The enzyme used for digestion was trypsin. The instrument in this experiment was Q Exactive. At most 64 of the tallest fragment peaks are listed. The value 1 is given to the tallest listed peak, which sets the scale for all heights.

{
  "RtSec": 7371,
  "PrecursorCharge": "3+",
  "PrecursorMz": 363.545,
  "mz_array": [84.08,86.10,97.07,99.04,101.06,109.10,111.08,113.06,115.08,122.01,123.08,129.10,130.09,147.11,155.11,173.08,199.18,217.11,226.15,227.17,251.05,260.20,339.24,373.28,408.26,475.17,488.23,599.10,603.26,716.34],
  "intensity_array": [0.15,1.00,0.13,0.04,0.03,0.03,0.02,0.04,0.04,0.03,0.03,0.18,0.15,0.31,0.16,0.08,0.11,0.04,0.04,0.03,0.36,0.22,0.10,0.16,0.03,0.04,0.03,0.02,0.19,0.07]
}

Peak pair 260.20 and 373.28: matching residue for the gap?
A gap of 113.08 fits leucine or isoleucine (L/I), residue mass 113.08.

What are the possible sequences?
KPLC(mmts)DLIIK (very high)

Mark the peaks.
84.08 -> immonium K-NH3 | 86.10 -> immonium L/I | 129.10 -> y1-H2O | 130.09 -> y1-NH3 | 147.11 -> y1 | 199.18 -> int(LI-CO) | 226.15 -> b2 | 227.17 -> int(LI) | 260.20 -> y2 | 339.24 -> b3 | 373.28 -> y3 | 475.17 -> int(PLC(mmts)D) | 488.23 -> b4 | 603.26 -> b5 | 716.34 -> b6

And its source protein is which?
Serine/threonine-protein kinase PRR1 (PRR1, P28708), residues 287 to 295.

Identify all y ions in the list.
y1, y2 and y3.

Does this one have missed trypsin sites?
Missed cleavages: none.

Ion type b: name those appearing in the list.
b2, b3, b4, b5 and b6.